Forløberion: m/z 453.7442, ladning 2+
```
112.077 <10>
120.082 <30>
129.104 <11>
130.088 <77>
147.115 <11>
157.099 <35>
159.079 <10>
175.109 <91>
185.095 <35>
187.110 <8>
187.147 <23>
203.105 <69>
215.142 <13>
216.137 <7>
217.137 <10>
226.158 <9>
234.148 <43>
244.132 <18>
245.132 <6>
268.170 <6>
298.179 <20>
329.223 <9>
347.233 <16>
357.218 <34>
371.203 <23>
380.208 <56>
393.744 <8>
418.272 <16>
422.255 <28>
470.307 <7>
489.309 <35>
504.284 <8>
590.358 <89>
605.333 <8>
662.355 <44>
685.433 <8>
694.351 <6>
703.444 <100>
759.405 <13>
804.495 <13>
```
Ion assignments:
- y(4), 504.284
- y(5) +T, 605.333
- y(6) +G, 662.355
- y(7) +P, 759.405
- y(7) 2+, 380.208
- b(2) +FP, 245.132
- y(4)-NH3 2+, 244.132
- y(7)-H2O 2+, 371.203
- a(2), 217.137
- imm(F), 120.082
Candidates: {"FPGTTLDR": 0.99}
Modified residues: none
Molecular formula: C40H63N11O13
Theoretical neutral mass: 905.4607 Da
Share of listed intensity explained: 20%
Bond coverage: 4 of 7
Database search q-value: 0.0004
Observed mass: 905.474 Da
Order not shown by the fragments: T5-R8
Likely co-fragmented peptide: TTLTAAISK, charge 2, m/z 453.27; its peaks: y(1) 147.115, b(2) 203.105, y(2) 234.148, y(3) 347.233, y(4) 418.272, y(5) 489.309, y(6) 590.358, y(7) 703.444, y(8) 804.495

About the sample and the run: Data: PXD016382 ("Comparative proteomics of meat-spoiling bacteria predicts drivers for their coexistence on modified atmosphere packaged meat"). Conditions of this sample: material: bacterial cells; medium: meat simulation medium; time: exponential growth phase. Proteolysis: trypsin. Fragmentation: HCD; instrument: Q Exactive HF-X.